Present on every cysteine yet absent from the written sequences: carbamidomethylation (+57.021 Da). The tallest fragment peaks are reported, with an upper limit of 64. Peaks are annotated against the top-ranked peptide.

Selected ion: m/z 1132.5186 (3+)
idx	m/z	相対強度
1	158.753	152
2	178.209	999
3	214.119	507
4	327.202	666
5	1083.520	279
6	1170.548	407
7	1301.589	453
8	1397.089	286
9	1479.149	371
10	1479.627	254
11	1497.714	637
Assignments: 327.202 b3 | 1497.714 y12 | 214.119 b2 | 1301.589 y10 | 1170.548 y9 | 1397.089 y24++ | 1083.520 y8
Ranking:
* VNLIYGTISDGCTEQSCPVMSGGPK(+114.04)YEYR [high, 90%]
Modified residues: a diglycine remnant of ubiquitin on K25
Monoisotopic mass: 3394.5268 Da
Precursor mass error: +2.1 ppm
Cleavages seen: 7 of 28
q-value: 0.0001
Species: Homo sapiens
Precursor neutral mass: 3394.534 Da
Order not fixed by the main ion series: V1-N2, I4-Y5, G6-C17, P18-V19, G22-R29

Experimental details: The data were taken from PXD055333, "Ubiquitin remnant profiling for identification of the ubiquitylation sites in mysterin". The biological material was derived from Homo sapiens. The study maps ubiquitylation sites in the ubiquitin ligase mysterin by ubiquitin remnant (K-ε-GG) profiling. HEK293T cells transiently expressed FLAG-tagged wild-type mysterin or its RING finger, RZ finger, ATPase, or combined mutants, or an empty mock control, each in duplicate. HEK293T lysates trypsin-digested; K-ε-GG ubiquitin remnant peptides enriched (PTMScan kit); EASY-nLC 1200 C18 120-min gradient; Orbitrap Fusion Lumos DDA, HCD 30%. Recorded for this sample: strain: HEK293T; material: cells; genotype: mysterin RING finger mutant (H4014N) overexpression; extract: K-ε-GG ubiquitin remnant peptide enrichment. The protein sample was treated with trypsin for digestion. Instrument = Orbitrap Fusion Lumos; fragmentation = HCD.